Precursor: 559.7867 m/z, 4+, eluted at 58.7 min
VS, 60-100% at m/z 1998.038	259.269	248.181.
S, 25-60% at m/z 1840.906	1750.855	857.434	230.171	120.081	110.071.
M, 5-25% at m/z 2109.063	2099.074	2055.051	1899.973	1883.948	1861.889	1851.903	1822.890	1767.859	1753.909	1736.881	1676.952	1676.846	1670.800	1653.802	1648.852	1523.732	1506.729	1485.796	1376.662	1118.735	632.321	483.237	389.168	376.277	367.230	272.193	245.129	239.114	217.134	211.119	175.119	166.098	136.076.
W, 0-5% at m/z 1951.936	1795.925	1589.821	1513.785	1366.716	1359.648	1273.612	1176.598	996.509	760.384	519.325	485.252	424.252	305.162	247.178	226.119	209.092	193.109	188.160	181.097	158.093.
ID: [TMT6plex]-HTPFFSNYRPQFYFR [99%]
Monoisotopic mass: 2235.1217 Da
Precursor error: -1.8 ppm
Bonds covered: 7 of 14
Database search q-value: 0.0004
Protein's organism: Bacillus subtilis
Neutral mass: 2235.118 Da
Order not shown by the fragments: T2-N7, Y8-R9, Y13-F14
Ions assigned: [(175.12, "y1"), (485.25, "y3"), (632.32, "y4"), (760.38, "y5"), (857.43, "y6"), (1176.60, "y8"), (367.23, "b1"), (158.09, "y1-NH3"), (305.16, "y2-NH3"), (996.51, "y7-NH3"), (1273.61, "y9-NH3"), (1506.73, "y11-H2O"), (1653.80, "y12-H2O"), (1750.86, "y13-H2O"), (1851.90, "y14-H2O"), (110.07, "imm. H"), (120.08, "imm. F"), (136.08, "imm. Y"), (230.17, "cleaved tag")]

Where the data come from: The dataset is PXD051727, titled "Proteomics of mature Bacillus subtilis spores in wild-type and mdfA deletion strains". The sample material stems from Bacillus subtilis PY79. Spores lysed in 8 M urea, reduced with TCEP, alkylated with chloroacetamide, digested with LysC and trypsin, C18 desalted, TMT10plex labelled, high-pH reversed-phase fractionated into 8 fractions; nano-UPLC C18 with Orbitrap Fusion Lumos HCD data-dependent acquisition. Experimental condition: strain: PY79; material: mature spores; extract: high pH reversed-phase peptide fraction; fraction: 8. Digestion protease: trypsin.